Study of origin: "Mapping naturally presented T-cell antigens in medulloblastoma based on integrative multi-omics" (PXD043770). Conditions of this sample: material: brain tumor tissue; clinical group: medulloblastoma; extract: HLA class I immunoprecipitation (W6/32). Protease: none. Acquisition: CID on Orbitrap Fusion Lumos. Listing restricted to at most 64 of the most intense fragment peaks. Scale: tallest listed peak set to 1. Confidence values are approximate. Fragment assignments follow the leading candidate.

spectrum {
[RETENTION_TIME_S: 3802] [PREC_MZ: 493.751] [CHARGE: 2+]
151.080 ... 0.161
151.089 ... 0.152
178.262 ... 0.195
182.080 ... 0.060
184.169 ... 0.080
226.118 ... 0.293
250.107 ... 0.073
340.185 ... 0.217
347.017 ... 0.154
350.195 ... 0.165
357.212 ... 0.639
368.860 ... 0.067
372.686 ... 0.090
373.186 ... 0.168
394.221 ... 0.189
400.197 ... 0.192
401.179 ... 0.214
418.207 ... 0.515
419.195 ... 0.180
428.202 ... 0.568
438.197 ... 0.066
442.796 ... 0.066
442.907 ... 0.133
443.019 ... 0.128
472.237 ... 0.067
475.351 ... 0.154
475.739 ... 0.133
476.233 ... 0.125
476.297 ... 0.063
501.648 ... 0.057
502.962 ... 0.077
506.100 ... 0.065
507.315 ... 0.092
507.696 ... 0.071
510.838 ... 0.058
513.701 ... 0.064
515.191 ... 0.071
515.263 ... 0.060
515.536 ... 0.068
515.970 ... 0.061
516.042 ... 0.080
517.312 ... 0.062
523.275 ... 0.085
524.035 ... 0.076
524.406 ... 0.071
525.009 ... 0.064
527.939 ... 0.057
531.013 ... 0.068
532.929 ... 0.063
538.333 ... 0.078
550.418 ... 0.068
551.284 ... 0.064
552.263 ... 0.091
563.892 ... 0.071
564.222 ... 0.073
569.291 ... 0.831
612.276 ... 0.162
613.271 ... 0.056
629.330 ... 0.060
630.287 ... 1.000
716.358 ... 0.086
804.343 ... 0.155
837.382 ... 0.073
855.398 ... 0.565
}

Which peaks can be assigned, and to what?
357.212 is y3 +PQL; 472.237 is y4 +D; 569.291 is y5 +P; 716.358 is y6 +F; 418.207 is b4; 515.263 is b5 +P; 630.287 is b6 +D; 855.398 is b8 +PQ; 340.185 is y3-NH3; 551.284 is y5-H2O; 552.263 is y5-NH3; 400.197 is b4-H2O; 401.179 is b4-NH3; 612.276 is b6-H2O; 837.382 is b8-H2O; 226.118 is int. PQ; 438.197 is int. PDPQ

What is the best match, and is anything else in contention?
QAAFPDPQL
Certainty: 99%

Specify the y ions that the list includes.
y3, y4, y5 and y6.

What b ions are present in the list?
b4, b5, b6 and b8.

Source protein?
Cilia- and flagella-associated protein 161 (CFAP161, Q6P656), residues 194 to 202.